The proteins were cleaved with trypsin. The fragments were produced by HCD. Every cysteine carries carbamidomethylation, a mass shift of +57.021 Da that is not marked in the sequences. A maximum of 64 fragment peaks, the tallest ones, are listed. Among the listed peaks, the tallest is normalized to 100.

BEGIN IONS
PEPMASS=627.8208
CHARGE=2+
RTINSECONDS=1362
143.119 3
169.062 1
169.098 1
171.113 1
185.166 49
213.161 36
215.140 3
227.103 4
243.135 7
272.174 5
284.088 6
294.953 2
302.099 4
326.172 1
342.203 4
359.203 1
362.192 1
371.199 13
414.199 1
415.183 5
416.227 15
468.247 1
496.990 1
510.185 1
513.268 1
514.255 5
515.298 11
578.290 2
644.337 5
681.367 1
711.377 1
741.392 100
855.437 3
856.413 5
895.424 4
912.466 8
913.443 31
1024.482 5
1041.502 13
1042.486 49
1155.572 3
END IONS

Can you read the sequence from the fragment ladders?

The precursor's neutral mass is 1253.627 Da, given m/z 627.8208 and charge 2+.

y ladder, starting at 19.018 for water plus a proton, read from the C-terminus:
y2 272.174: +253.156 = a gap, perhaps P + R
y3 359.203: +87.029 = S
y4 416.227: +57.024 = G
y5 515.298: +99.071 = V
y6 644.337: +129.039 = E
y7 741.392: +97.055 = P
y8 856.413: +115.021 = a gap consistent with D
y9 913.443: +57.030 = G
y10 1042.486: +129.043 = E
y11 1155.572: +113.086 = L/I
Intact peptide (MH+) less the final y ion: 99.06 = V

b ladder, starting at 1.007 for a proton, read from the N-terminus:
b2 213.161: +212.154 = a gap, perhaps L/I + V
b3 342.203: +129.042 = E
b5 514.255: +172.052 = a gap, perhaps D + G

The steps fix VLEG<115.021>PEVGS<253.156>, where a mass stands for residues that they leave open. Read L as L or I.

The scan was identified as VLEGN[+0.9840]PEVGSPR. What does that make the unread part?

The gap of 115.021 is N[+0.9840], calculated 115.027.
The gap of 253.156 is PR, calculated 253.154.
Whole peptide: calculated 1253.625 Da, measured 1253.627.

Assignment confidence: 99%
Ions assigned:
m/z 741.392: y7
m/z 1042.486: y10
m/z 185.166: a2
m/z 213.161: b2
m/z 913.443: y9
m/z 416.227: y4
m/z 371.199: y7(2+)
m/z 515.298: y5
m/z 243.135: int. LE
m/z 284.088: int. EGN[+0.9840]-18
m/z 856.413: y8
m/z 272.174: y2
m/z 514.255: b5
m/z 644.337: y6
m/z 1024.482: y10-18
m/z 415.183: int. LEGN[+0.9840]
m/z 302.099: int. EGN[+0.9840]
m/z 227.103: int. PE
m/z 342.203: b3
m/z 895.424: y9-18
m/z 215.140: int. LE-28
m/z 1155.572: y11
m/z 578.290: y11(2+)
m/z 359.203: y3
m/z 362.192: y7-18(2+)
m/z 326.172: int. PEV